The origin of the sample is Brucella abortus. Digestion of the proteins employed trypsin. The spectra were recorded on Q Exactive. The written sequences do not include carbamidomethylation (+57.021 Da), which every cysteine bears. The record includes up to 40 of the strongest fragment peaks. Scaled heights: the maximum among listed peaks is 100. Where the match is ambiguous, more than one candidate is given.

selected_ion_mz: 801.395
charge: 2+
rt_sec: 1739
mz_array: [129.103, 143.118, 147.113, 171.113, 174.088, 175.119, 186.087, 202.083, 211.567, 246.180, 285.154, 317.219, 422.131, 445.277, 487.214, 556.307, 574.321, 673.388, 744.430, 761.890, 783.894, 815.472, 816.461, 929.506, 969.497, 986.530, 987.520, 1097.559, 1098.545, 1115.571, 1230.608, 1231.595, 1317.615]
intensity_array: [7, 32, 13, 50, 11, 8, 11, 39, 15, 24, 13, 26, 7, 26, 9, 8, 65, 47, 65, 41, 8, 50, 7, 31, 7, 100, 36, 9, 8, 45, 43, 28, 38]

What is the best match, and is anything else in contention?
VANSDEGNAAVEQAVK (near certain)

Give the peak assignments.
129.103 -> y1-H2O, 143.118 -> a2, 147.113 -> y1, 171.113 -> b2, 174.088 -> internal-NS-CO, 186.087 -> internal-AN, 202.083 -> internal-NS, 246.180 -> y2, 285.154 -> b3, 317.219 -> y3, 445.277 -> y4, 487.214 -> b5, 556.307 -> y5-H2O, 574.321 -> y5, 673.388 -> y6, 744.430 -> y7, 815.472 -> y8, 929.506 -> y9, 969.497 -> y10-NH3, 986.530 -> y10, 1097.559 -> y11-H2O, 1098.545 -> y11-NH3, 1115.571 -> y11, 1230.608 -> y12

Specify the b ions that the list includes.
b2, b3 and b5.

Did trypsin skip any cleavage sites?
None were missed.

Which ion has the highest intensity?
What appears at m/z 986.530 is y10, namely the last 10 residues (GNAAVEQAVK), charge 1+.

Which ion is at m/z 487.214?
The peak at m/z 487.214 is b5: the first 5 residues (VANSD), charge 1+.